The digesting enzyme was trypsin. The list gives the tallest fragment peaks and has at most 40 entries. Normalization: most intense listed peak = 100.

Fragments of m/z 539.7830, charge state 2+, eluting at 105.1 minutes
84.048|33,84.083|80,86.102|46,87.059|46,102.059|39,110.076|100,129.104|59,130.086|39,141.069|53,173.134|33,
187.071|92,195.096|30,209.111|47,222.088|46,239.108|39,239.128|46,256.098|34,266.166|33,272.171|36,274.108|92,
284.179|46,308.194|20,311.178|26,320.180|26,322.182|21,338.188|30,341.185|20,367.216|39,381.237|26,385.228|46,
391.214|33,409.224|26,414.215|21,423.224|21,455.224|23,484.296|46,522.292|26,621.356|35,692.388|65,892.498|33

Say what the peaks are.
y3	385.228
y4	484.296
y5	621.356
y5²⁺	311.178
y6	692.388
y8	892.498
b2	187.071
b3	274.108
y1-H2O	129.104
y1-NH3	130.086
y3-H2O	367.216
y6-NH3²⁺	338.188
b3-H2O	256.098
int(SLAH)	409.224
imm(K-NH3)	84.083

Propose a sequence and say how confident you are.
GESLAHVTHK
ID confidence: 99%

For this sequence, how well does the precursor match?
Using the theoretical m/z of 539.7856, one obtains an error of -4.9 ppm.

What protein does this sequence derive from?
Catalase (katA, P77872, Helicobacter pylori), residues 449 to 458.